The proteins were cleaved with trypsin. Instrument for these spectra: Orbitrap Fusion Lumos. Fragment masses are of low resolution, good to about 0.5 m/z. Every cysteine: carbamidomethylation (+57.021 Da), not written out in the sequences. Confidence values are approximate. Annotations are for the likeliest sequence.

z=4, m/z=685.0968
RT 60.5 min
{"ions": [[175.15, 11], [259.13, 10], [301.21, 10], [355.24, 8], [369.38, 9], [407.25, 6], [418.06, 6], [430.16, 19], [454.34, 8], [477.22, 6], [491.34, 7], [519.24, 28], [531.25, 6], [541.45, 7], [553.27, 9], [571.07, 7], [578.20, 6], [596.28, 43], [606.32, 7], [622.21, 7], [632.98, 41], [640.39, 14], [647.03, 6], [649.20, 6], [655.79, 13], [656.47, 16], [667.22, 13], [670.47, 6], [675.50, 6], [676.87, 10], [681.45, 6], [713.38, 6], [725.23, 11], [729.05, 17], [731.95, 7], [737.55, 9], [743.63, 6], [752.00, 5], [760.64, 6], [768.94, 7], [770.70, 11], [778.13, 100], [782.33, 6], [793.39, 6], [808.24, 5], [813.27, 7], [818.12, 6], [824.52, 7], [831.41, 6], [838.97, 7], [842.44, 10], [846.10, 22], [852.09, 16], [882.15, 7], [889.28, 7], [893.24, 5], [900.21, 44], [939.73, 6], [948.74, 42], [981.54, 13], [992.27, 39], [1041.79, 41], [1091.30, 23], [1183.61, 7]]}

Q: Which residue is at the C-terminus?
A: R (arginine).

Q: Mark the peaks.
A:
m/z 175.15: y1
m/z 491.34: y8²⁺
m/z 519.24: y13³⁺ or b10²⁺
m/z 632.98: y16³⁺
m/z 655.79: y11²⁺ or y17-H2O³⁺
m/z 656.47: b6
m/z 737.55: b7-H2O
m/z 770.70: y20³⁺
m/z 778.13: y13²⁺
m/z 824.52: b8-H2O
m/z 842.44: b8
m/z 846.10: y22³⁺
m/z 900.21: y15²⁺
m/z 948.74: y16²⁺
m/z 981.54: y8
m/z 992.27: y17²⁺
m/z 1041.79: y18²⁺
m/z 1091.30: y19²⁺
m/z 1183.61: b11

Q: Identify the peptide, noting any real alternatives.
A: AMPEKVVSPPFPFVETAADTYERR - very high